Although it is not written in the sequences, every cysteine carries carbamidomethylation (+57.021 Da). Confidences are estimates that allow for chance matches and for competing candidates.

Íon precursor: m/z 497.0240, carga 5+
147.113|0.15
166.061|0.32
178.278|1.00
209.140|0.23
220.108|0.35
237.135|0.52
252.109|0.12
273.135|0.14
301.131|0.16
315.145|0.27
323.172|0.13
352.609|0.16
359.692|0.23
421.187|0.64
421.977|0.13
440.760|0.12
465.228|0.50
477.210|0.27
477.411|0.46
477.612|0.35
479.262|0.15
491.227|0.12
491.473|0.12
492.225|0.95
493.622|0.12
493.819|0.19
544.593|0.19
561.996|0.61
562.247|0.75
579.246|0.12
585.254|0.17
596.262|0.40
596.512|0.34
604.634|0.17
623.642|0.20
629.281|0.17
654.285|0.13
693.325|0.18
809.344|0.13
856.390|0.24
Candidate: VHERSHTGDRPYQCEHAGCGK
ID confidence: good
Theoretical neutral mass: 2480.0822 Da | Intensity explained: 38% | Bonds covered: 7 of 20 | Protein match: Zinc finger protein 143 (ZNF143, P52747) | Organism: Homo sapiens | Measured neutral mass: 2480.084 Da
Fragment annotation: 147.113 y1; 209.140 a2; 237.135 b2; 315.145 y6++; 421.187 y4; 477.210 y20^5; 477.411 y20^5 isotope; 477.612 y20^5 2nd isotope; 492.225 y5; 493.622 precursor-NH3^5; 493.819 precursor-NH3^5 isotope; 579.246 y15+++; 629.281 y6

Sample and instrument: The study's record names Homo sapiens and Mus musculus. Sample details: genotype: JMJD5 wild type. The protein sample was treated with trypsin for digestion. Which instrument and fragmentation? Orbitrap Fusion Lumos and HCD.